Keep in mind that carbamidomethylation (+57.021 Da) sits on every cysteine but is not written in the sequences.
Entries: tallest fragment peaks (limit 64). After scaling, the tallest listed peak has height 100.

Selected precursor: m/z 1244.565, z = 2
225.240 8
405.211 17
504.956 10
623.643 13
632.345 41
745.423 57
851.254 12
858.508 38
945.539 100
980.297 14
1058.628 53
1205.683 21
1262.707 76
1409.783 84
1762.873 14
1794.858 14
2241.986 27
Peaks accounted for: y3+ = 405.211, y5+ = 632.345, y6+ = 745.423, y7+ = 858.508, y8+ = 945.539, y9+ = 1058.628, y10+ = 1205.683, y11+ = 1262.707, y12+ = 1409.783
Match: NDDM(+15.99)DEDEVFGFISLLNLTER
ID confidence: very strong, 99%
Modified residues: oxidation on M4 | Molecular formula: C106H162N26O41S | Theoretical neutral mass: 2487.1112 Da | Bonds covered: 9 of 20 | From protein: BRCA2 and CDKN1A-interacting protein (BCCIP, Q9P287) | Residues: 116-136 | Taxon: Homo sapiens | Order not fixed by the main ion series: N1-V9, N17-L18, T19-R21

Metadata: Derived from Homo sapiens. Acquired with HCD fragmentation.